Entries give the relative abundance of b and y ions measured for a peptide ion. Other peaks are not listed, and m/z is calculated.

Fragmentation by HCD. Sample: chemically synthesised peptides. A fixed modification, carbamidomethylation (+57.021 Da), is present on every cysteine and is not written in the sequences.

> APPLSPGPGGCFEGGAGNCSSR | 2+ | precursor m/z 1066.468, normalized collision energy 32
169.10 40 b2+
175.12 6 y1+
262.15 2 y2+
266.15 28 b3+
349.18 3 y3+
379.23 15 b4+
466.27 29 b5+
509.21 4 y4+
563.32 2 b6+
620.34 4 b7+
623.26 3 y5+
680.28 8 y6+
751.32 5 y7+
756.80 24 y15++
774.41 1 b9+
785.31 13 y16++
808.34 6 y8+
833.84 100 y17++
865.36 26 y9+
877.35 14 y18++
982.42 6 y20++
994.40 9 y10+
1030.95 57 y21++
1141.47 9 y11+
1267.58 1 b13+
1301.50 6 y12+
1358.52 8 y13+
1415.54 4 y14+
1512.60 14 y15+
1569.62 13 y16+
1666.67 71 y17+
1753.70 15 y18+
1866.79 3 y19+
1963.84 16 y20+

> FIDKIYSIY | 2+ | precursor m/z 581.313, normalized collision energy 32
182.08 100 y1+
261.16 16 b2+
295.17 14 y2+
376.19 8 b3+
382.20 2 y3+
434.23 2 b7++
504.28 16 b4+
617.37 23 b5+
780.43 12 b6+
786.44 3 y6+
867.46 44 b7+
901.47 18 y7+
980.55 8 b8+
1014.55 2 y8+

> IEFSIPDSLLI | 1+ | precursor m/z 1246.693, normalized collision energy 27
243.13 5 b2+
390.20 4 b3+
477.23 11 b4+
590.32 8 b5+
657.38 100 y6+
770.47 5 y7+
802.40 4 b7+
889.43 5 b8+
1002.51 7 b9+
1004.57 2 y9+
1115.60 7 b10+
1133.61 1 y10+

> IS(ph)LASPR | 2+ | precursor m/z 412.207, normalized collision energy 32
175.12 11 y1+
272.17 24 y2+
281.09 8 b2+
359.20 39 y3+
430.24 100 y4+
543.32 55 y5+
710.32 10 y6+